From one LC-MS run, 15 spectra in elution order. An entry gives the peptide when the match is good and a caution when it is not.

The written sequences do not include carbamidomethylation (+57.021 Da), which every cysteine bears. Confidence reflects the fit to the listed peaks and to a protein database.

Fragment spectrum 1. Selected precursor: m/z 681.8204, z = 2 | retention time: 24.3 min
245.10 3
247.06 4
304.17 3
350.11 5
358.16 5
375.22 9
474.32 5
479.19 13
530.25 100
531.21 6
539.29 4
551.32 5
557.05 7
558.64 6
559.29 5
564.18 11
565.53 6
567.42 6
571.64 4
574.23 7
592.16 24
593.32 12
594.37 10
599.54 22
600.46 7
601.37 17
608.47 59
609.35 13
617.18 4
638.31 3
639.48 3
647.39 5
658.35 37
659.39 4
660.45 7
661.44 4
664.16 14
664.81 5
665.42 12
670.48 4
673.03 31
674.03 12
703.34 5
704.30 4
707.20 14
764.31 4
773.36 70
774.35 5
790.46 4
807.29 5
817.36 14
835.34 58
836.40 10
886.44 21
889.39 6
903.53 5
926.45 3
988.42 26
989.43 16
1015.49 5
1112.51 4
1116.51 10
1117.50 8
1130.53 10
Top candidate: YSGEHEWVKVE (0.99)
Modifications: none
Intensity explained: 25%
Bonds covered: 8 of 10
Assigned peaks: 247.06 [y2+], 375.22 [y3+], 474.32 [y4+], 660.45 [y5+], 926.45 [y7+], 1112.51 [y9+], 574.23 [b5+], 703.34 [b6+], 889.39 [b7+], 988.42 [b8+], 1116.51 [b9+], 608.47 [b10++], 358.16 [y3-NH3+], 673.03 [p-H2O++], 661.44 [y5+ M+1], 989.43 [b8+ M+1], 1117.50 [b9+ M+1]

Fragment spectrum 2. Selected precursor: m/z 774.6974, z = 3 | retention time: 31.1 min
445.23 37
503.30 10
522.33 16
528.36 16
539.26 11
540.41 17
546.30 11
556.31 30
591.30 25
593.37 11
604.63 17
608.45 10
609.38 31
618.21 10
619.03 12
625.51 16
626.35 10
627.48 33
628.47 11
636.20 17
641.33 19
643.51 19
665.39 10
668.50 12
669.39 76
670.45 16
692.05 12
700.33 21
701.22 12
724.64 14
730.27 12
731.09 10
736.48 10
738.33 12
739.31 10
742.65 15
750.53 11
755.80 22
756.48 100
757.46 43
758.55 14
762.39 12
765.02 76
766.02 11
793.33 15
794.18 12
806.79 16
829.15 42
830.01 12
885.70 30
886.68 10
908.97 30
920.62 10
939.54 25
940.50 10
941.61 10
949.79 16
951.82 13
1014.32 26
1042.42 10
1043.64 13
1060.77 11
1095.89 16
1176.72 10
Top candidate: MYEKLAGMTGTAKTEEEEFR as its M+1 isotope (0.99)
Modifications: none
Intensity explained: 27%
Bonds covered: 9 of 19
Assigned peaks: 939.54 [y7+], 765.02 [y13++], 829.15 [y15++], 885.70 [y16++], 949.79 [y17++], 1014.32 [y18++], 665.39 [b5+], 736.48 [b6+], 692.05 [b13++], 742.65 [b14++], 806.79 [b15++], 627.48 [b12++ or y17-H2O+++], 793.33 [b7+ or y14++], 940.50 [y7+ M+1]

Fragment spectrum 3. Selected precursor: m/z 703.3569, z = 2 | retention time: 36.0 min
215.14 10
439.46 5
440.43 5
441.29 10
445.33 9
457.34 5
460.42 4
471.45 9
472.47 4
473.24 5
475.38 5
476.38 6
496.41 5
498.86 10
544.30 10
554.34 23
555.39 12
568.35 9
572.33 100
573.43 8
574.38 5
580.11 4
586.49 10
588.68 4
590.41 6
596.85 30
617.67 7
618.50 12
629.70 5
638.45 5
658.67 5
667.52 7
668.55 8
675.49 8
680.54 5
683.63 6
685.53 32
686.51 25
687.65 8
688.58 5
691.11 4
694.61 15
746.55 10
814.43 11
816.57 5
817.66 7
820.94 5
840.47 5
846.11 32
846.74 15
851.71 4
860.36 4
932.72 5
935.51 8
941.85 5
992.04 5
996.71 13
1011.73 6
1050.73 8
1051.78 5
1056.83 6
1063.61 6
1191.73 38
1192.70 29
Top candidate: GQAVSFEIVEGNR (0.65)
Assigned peaks: 475.38 [y4+], 816.57 [y7+], 590.41 [b6+], 572.33 [b6-H2O+], 814.43 [b8-H2O+], 694.61 [p-H2O++], 573.43 [b6-H2O+ M+1]

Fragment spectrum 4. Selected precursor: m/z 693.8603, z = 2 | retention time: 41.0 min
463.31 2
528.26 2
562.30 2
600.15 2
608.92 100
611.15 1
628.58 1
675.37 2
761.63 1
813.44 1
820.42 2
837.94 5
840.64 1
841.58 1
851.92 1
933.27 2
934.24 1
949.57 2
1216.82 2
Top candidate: GIPGLEENSMVLK (0.50)
Assigned peaks: 949.57 [y8+], 608.92 [y11++], 600.15 [y11-H2O++]

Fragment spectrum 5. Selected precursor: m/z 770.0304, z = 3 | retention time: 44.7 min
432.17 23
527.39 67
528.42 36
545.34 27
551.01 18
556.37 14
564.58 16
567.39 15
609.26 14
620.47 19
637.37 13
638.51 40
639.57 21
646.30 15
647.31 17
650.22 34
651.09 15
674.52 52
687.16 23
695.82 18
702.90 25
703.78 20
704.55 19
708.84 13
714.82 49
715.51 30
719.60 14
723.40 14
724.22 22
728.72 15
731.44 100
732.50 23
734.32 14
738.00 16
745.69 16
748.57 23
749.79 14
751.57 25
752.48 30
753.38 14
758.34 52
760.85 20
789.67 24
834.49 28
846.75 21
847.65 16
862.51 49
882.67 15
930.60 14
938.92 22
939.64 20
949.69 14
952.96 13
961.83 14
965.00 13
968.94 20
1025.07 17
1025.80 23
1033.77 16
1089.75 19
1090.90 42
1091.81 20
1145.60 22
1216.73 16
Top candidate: MPSAVGYQPTLATEMGQ(+0.98)LQER (0.98)
Modifications: deamidation on Q17
Intensity explained: 34%
Bonds covered: 9 of 20
Assigned peaks: 545.34 [y4+], 674.52 [y5+], 731.44 [y6+], 862.51 [y7+], 738.00 [y13++], 961.83 [y17++], 834.49 [b8+], 1145.60 [b11+], 1216.73 [b12+], 789.67 [b15++], 882.67 [b17++], 938.92 [b18++], 527.39 [y4-H2O+], 714.82 [b14-H2O++], 732.50 [y6+ M+1]

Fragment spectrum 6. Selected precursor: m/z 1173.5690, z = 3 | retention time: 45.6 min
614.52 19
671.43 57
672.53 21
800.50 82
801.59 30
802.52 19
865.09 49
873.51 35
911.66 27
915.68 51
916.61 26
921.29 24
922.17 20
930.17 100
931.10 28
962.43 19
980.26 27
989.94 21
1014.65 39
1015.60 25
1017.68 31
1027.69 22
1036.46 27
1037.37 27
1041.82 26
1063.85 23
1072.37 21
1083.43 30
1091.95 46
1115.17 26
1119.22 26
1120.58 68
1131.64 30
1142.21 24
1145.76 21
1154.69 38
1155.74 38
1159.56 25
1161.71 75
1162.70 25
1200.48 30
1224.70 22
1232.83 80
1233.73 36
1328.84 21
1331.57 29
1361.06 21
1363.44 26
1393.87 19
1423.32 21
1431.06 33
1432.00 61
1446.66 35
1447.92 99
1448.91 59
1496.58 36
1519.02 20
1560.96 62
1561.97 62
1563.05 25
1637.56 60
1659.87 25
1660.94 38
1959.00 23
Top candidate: SAIANAEHNYEMDANNLVISQAFVDEGPTLKR as its M+1 isotope (0.55); alternatively SAIANAEHNYEMDAN(+0.98)NLVISQAFVDEGPTLKR (0.15); alternatively SAIANAEHNYEMDANN(+0.98)LVISQAFVDEGPTLKR (0.10)
Assigned peaks (top candidate): 614.52 [y5+], 671.43 [y6+], 800.50 [y7+], 915.68 [y8+], 1014.65 [y9+], 1161.71 [y10+], 1232.83 [y11+], 1447.92 [y13+], 1560.96 [y14+], 1659.87 [y15+], 1159.56 [y21++], 1431.06 [y25++], 1200.48 [b11+], 1331.57 [b12+], 1446.66 [b13+], 873.51 [b16++], 930.17 [b17++], 1036.46 [b19++ or y19++], 672.53 [y6+ M+1], 801.59 [y7+ M+1], 916.61 [y8+ M+1], 1015.60 [y9+ M+1], 1162.70 [y10+ M+1], 1233.73 [y11+ M+1], 1448.91 [y13+ M+1], 1561.97 [y14+ M+1]

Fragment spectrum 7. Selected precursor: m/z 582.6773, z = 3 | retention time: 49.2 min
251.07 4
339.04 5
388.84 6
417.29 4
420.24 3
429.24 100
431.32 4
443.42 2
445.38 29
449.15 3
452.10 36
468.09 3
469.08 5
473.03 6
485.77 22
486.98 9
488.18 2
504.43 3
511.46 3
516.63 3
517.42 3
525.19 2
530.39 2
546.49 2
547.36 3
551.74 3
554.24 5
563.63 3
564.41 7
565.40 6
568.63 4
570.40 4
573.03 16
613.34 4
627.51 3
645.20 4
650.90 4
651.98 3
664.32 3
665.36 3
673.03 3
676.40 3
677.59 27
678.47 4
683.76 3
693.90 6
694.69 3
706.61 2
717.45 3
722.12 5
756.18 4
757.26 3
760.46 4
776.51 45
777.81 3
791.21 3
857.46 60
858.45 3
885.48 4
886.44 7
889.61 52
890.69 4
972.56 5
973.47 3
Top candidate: AGPKILPVLPDDLIER (0.98)
Modifications: none
Intensity explained: 60%
Bonds covered: 6 of 15
Assigned peaks: 417.29 [y3+], 530.39 [y4+], 760.46 [y6+], 857.46 [y7+], 429.24 [y7++], 485.77 [y8++], 677.59 [b7+], 776.51 [b8+], 889.61 [b9+], 445.38 [b9++], 678.47 [b7+ M+1], 858.45 [y7+ M+1], 890.69 [b9+ M+1]

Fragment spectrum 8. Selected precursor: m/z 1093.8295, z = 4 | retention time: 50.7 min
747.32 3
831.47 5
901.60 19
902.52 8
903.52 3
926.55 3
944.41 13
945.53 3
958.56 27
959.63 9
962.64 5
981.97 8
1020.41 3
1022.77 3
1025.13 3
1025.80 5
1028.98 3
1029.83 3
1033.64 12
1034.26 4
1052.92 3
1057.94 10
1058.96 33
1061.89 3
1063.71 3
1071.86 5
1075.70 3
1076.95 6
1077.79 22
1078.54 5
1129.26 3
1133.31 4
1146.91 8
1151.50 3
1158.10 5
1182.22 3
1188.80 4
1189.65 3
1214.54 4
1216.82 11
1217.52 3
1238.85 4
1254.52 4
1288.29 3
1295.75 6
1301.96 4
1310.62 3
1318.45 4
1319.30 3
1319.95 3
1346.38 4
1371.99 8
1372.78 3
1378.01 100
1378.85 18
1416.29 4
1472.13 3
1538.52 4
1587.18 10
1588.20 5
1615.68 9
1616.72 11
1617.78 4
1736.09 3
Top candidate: LQPGDTLPVYVQHNQNFKLPKDPETPIIMVGPGTGVAPFR as its M+1 isotope (0.75)
Assigned peaks: 901.60 [y9+], 958.56 [y10+], 1188.80 [y12+], 1301.96 [y13+], 1146.91 [y22++], 1736.09 [b31++], 1057.94 [y29-H2O+++ or y11+], 902.52 [y9+ M+1], 959.63 [y10+ M+1], 1189.65 [y12+ M+1]

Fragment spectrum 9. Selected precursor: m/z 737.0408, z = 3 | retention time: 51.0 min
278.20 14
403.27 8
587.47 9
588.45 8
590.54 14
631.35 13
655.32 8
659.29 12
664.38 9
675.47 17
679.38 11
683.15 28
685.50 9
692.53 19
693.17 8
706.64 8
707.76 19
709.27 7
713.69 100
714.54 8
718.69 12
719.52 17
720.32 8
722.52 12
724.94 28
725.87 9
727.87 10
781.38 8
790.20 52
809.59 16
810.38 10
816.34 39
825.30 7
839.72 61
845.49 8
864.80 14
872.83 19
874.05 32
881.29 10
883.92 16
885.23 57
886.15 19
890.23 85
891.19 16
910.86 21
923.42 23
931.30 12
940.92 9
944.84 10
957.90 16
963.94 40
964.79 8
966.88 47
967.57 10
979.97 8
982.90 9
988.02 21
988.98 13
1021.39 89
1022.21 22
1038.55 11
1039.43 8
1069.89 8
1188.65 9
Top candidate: APDFTVLTNSLEEKSLADMK (0.90)
Modifications: none
Intensity explained: 44%
Bonds covered: 10 of 19
Assigned peaks: 278.20 [y2+], 664.38 [y6+], 683.15 [y12++], 790.20 [y14++], 839.72 [y15++], 890.23 [y16++], 963.94 [y17++], 1021.39 [y18++], 1069.89 [y19++], 713.69 [y19+++], 631.35 [b6+], 845.49 [b8+], 709.27 [b13++], 966.88 [b18++], 403.27 [a4+]

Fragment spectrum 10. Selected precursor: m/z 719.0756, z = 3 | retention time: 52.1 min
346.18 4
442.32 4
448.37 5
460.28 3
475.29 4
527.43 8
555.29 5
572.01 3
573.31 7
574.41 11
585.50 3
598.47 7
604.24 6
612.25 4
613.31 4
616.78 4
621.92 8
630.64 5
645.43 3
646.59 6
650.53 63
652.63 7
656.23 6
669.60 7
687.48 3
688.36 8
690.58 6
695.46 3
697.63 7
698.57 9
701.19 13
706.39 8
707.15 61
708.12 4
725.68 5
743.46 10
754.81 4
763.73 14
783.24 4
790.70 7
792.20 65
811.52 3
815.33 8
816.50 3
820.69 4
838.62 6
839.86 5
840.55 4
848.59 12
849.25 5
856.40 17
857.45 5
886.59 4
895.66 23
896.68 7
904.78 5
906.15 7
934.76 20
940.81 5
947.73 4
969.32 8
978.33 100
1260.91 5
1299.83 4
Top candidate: AESGDLGILPGHIPTVAPLKIG (0.99)
Modifications: none
Intensity explained: 68%
Bonds covered: 13 of 21
Assigned peaks: 527.43 [y5+], 598.47 [y6+], 697.63 [y7+], 895.66 [y9+], 448.37 [y9++], 1299.83 [y13+], 650.53 [y13++], 707.15 [y14++], 763.73 [y15++], 792.20 [y16++], 848.59 [y17++], 906.15 [y18++], 934.76 [y19++], 978.33 [y20++], 460.28 [b5+], 573.31 [b6+], 743.46 [b8+], 856.40 [b9+], 574.41 [b12++], 442.32 [b5-H2O+], 555.29 [b6-H2O+], 857.45 [b9+ M+1], 896.68 [y9+ M+1]

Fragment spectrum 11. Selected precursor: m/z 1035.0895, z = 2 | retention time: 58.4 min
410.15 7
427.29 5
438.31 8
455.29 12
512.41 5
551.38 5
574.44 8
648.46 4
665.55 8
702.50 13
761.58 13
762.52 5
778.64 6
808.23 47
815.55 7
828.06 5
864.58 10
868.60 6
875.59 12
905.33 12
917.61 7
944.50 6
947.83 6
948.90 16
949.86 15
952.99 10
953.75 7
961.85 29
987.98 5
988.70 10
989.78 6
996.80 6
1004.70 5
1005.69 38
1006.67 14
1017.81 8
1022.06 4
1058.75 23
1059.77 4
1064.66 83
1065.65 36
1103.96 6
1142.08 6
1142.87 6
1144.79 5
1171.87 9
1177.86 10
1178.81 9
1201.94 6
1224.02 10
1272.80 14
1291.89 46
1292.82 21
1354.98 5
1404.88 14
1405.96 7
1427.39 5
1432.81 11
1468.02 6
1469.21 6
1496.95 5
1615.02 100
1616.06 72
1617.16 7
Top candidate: VGNALPLINIPVGTVVHNIE (0.99)
Modifications: none
Intensity explained: 71%
Bonds covered: 9 of 19
Assigned peaks: 512.41 [y4+], 868.60 [y8+], 1064.66 [y10+], 1177.86 [y11+], 1291.89 [y12+], 1404.88 [y13+], 1615.02 [y15+], 808.23 [y15++], 455.29 [b5+], 665.55 [b7+], 778.64 [b8+], 1005.69 [b10+], 1201.94 [b12+], 905.33 [b18++], 961.85 [b19++], 438.31 [b5-NH3+], 648.46 [b7-NH3+], 761.58 [b8-NH3+], 875.59 [b9-NH3+], 988.70 [b10-NH3+], 427.29 [a5+], 864.58 [a9+ or y16++], 762.52 [b8-NH3+ M+1], 989.78 [b10-NH3+ M+1], 1006.67 [b10+ M+1], 1065.65 [y10+ M+1], 1178.81 [y11+ M+1], 1292.82 [y12+ M+1], 1405.96 [y13+ M+1], 1616.06 [y15+ M+1]

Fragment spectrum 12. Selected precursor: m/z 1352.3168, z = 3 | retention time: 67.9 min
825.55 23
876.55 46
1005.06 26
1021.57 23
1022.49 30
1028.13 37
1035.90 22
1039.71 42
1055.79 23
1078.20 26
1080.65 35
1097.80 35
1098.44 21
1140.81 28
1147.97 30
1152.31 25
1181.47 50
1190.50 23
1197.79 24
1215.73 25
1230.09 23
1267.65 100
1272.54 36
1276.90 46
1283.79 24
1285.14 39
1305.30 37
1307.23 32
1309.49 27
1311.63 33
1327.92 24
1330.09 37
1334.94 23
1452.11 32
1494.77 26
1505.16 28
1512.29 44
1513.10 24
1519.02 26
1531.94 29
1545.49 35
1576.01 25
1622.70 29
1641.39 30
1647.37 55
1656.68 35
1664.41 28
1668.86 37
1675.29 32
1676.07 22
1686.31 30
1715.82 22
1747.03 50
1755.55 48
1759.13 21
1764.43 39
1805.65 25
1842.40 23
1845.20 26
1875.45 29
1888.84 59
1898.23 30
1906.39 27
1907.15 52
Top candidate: TILSLPLDENDEGNPETAVTAEN(+0.98)LAYMIYTSGTTGQPK (0.35); alternatively TILSLPLDEN(+0.98)DEGNPETAVTAENLAYMIYTSGTTGQPK (0.10); alternatively TILSLPLDENDEGN(+0.98)PETAVTAENLAYMIYTSGTTGQPK (0.05)
Assigned peaks (top candidate): 876.55 [y9+], 1039.71 [y10+], 1283.79 [y12+], 1272.54 [y24++], 1330.09 [y25++], 1715.82 [y32++], 1764.43 [y33++], 1005.06 [b19++], 1055.79 [b20++], 1305.30 [b25++], 1452.11 [b27++], 1842.40 [b35++], 1906.39 [b36++], 1021.57 [y10-H2O+], 1022.49 [y10-NH3+], 1494.77 [b14-NH3+], 1675.29 [b31-H2O++], 825.55 [a8+]

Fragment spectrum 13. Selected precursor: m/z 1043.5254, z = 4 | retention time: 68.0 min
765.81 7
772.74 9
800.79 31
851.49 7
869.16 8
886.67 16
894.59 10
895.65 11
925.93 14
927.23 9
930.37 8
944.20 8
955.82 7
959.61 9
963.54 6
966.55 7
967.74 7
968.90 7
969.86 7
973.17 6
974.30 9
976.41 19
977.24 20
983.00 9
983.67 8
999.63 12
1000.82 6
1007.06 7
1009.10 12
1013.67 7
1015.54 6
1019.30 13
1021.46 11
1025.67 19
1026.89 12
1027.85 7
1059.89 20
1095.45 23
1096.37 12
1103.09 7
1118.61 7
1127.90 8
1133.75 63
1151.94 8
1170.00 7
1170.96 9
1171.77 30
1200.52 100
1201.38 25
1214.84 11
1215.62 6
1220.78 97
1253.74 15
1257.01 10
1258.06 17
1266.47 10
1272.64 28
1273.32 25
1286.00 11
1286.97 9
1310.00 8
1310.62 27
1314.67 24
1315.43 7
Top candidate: EILGVFNPGSHGSTFGGN(+0.98)PLACAVSIASLEVLEDEKLADR (0.40); alternatively EILGVFN(+0.98)PGSHGSTFGGNPLACAVSIASLEVLEDEKLADR (0.15); alternatively EILGVFNPGSHGSTFGGNPLACAVSIASLEVLEDEKLADR as its M+1 isotope (0.10); alternatively EILGVFNPGSHGSTFGGNPLACAVSIASLEVLEDEKLADR(+0.98) (0.05)
Assigned peaks (top candidate): 894.59 [y16++], 1151.94 [y21++], 1200.52 [y22++], 1286.00 [y24++], 1314.67 [y25++], 1133.75 [y33+++], 1171.77 [y34+++], 1220.78 [y35+++], 800.79 [y22+++ or b16++]

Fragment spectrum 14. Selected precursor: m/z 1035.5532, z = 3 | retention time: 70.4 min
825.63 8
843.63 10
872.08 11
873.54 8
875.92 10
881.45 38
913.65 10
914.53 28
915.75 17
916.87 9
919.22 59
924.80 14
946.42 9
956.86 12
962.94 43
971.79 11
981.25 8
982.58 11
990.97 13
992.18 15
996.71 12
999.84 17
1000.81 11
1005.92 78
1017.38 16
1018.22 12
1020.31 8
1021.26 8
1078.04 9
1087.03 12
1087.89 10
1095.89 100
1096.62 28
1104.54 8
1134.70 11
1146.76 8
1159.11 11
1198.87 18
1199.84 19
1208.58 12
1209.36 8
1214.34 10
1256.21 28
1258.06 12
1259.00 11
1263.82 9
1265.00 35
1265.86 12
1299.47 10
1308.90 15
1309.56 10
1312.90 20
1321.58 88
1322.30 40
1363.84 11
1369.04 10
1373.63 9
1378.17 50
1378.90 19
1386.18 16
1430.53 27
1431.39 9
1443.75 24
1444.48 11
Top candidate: MIDGATAQNALN(+0.98)HIKRLLNDPQLILMEA (0.25); alternatively MIDGATAQN(+0.98)ALNHIKRLLNDPQLILMEA (0.25); alternatively MIDGATAQNALNHIKRLLN(+0.98)DPQLILMEA (0.25); alternatively MIDGATAQNALNHIKRLLNDPQLILMEA as its M+1 isotope (0.05)
Assigned peaks (top candidate): 914.53 [y8+], 1159.11 [y20++], 1095.89 [b20++], 1208.58 [b22++], 1265.00 [b23++], 881.45 [b24+++], 1378.17 [b25++], 919.22 [b25+++], 1443.75 [b26++], 962.94 [b26+++], 1005.92 [b27+++], 1321.58 [b24++ or b13-NH3+]

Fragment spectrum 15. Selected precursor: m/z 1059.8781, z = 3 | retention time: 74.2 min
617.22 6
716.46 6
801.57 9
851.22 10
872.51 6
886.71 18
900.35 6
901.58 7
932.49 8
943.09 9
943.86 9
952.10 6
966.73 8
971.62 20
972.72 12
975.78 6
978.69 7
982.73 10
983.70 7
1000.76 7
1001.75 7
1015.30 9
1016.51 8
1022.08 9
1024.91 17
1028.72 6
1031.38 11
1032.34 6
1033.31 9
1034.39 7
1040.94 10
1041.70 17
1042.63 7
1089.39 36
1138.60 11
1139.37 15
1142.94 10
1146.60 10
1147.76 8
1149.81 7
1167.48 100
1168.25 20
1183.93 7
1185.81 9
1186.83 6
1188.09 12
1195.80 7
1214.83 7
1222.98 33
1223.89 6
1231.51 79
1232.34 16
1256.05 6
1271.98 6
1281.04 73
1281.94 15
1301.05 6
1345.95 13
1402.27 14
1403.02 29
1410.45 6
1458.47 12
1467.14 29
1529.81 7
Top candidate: MIENEVQGVEYIAVNTDAQALNLSKAEVK as its M+1 isotope (0.65); alternatively MIENEVQGVEYIAVN(+0.98)TDAQALNLSKAEVK (0.10); alternatively MIENEVQGVEYIAVNTDAQ(+0.98)ALNLSKAEVK (0.05)
Assigned peaks (top candidate): 1001.75 [y9+], 801.57 [y15++], 851.22 [y16++], 886.71 [y17++], 943.09 [y18++], 1024.91 [y19++], 1089.39 [y20++], 1138.60 [y21++], 1167.48 [y22++], 1231.51 [y23++], 1281.04 [y24++], 1467.14 [y27++], 617.22 [b5+], 716.46 [b6+], 901.58 [b8+]

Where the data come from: Source species: Bacillus subtilis subsp. subtilis str. 168. Sample details: strain: 168 trp+; material: cells (intracellular proteins); extract: Arg-C digest; method: LTQ Orbitrap Elite, CID. Fragmentation mode: CID. Low-resolution MS/MS; allow 0.5 m/z on fragment masses.